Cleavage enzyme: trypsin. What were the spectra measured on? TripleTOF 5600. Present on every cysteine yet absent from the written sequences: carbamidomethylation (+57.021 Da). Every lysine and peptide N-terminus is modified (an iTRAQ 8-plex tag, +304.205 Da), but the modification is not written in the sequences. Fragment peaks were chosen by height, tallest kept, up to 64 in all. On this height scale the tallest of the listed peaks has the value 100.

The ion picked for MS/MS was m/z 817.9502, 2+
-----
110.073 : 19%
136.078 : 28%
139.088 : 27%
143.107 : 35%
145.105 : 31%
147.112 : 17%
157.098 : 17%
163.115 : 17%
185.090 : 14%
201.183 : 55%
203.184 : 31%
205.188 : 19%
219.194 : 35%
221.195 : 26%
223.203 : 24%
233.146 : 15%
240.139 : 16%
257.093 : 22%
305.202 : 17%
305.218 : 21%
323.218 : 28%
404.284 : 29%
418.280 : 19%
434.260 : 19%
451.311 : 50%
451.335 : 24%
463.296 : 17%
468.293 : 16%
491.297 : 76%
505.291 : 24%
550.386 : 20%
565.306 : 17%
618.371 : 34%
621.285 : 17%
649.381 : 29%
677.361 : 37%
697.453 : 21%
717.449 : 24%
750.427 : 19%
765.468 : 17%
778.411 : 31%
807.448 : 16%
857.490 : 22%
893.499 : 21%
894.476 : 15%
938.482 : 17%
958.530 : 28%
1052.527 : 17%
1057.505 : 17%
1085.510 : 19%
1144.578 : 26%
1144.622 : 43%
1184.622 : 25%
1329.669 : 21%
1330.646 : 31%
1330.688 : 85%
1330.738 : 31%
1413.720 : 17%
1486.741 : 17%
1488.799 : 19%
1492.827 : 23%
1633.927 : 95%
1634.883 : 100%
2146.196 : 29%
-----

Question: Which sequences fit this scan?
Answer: WWTCFVK
ID confidence: 0.99

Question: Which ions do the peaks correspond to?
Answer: 451.31 is y1; 550.39 is y2; 697.45 is y3; 857.49 is y4; 958.53 is y5; 1144.62 is y6; 491.30 is b1; 677.36 is b2; 778.41 is b3; 1085.51 is b5; 463.30 is a1; 649.38 is a2; 750.43 is a3; 1634.88 is parent

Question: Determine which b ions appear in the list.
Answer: b1, b2, b3 and b5.

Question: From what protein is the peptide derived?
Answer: Actin-related protein 2/3 complex subunit 3 (ARPC3, A0ABI7WY44), residues 159 to 165.